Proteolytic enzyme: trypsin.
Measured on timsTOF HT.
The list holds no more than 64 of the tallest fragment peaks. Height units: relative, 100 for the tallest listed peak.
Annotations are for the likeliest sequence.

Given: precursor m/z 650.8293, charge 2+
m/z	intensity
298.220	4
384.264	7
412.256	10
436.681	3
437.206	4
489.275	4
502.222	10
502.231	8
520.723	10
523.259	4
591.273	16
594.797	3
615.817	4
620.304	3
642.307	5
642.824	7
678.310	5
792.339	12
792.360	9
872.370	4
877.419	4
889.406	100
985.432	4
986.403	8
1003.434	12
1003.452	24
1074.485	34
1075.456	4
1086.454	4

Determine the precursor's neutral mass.
Taking the proton mass 1.00728 off the m/z and then multiplying by 2 gives 1299.644 Da.

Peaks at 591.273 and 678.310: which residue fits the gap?
The residue mass of serine (S) is 87.032, which matches the gap of 87.037.

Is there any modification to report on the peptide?
The answer is no.

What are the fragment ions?
384.264 a4 | 412.256 b4 | 502.222 y9++ | 591.273 y5 | 642.307 prec-NH3++ | 678.310 y6 | 792.339 y7 | 872.370 y8-NH3 | 889.406 y8 | 985.432 y9-H2O | 986.403 y9-NH3 | 1003.452 y9 | 1074.485 y10

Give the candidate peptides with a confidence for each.
IIANPNSSAEER
Match confidence: confident, 99%